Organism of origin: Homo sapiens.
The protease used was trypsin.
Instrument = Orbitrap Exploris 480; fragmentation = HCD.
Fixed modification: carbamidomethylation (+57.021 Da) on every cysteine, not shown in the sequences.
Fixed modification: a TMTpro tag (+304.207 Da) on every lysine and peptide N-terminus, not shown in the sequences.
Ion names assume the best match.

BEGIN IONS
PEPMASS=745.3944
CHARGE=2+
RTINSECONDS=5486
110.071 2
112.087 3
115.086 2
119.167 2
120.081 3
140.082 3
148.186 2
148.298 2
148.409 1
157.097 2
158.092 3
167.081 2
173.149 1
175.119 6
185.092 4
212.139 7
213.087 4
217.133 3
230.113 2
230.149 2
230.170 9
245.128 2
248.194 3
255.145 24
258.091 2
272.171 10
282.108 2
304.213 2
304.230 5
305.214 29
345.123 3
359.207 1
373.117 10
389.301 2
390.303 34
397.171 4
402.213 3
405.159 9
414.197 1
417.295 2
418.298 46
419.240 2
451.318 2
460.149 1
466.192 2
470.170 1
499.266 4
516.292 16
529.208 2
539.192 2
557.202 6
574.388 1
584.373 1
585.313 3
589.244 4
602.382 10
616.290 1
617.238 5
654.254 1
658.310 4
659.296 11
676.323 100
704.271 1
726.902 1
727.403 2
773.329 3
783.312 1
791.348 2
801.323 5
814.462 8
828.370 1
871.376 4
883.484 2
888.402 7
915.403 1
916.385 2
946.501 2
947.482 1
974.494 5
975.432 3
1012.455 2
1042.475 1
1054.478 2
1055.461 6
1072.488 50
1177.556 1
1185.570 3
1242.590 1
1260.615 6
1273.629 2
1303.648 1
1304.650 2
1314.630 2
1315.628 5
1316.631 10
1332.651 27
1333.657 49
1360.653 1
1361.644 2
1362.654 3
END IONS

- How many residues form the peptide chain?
  A total of 10 residues.

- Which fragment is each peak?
  676.323 y5
1072.488 y9
418.298 b1
390.303 a1
305.214 tag ion
255.145 y2-17
516.292 y4
659.296 y5-17
272.171 y2
602.382 b3
373.117 internal PDC
405.159 internal CPF
814.462 b5
888.402 y7
1055.461 y9-17
557.202 internal PSPDC
175.119 y1
617.238 internal PDCPF
974.494 b6
499.266 y4-17
213.087 internal PD
185.092 internal PS
871.376 y7-17
397.171 internal PSPD
112.087 immonium R-17
217.133 internal PF-28
975.432 y8
158.092 y1-17
120.081 immonium F
402.213 y3-17
245.128 internal PF
258.091 internal CP
1054.478 y9-18
791.348 y6
157.097 internal PS-28
946.501 a6
419.240 y3
167.081 internal PS-18
584.373 b3-18
654.254 internal PSPDCP
460.149 internal SPDC
470.170 internal PDCP
574.388 a3

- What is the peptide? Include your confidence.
  LPSPDCPFPR
Confidence in the match: 0.99

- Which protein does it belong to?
  CCN family member 2 (CCN2, P29279), residues 143 to 152.

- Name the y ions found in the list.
  y1, y2, y3, y4, y5, y6, y7, y8 and y9.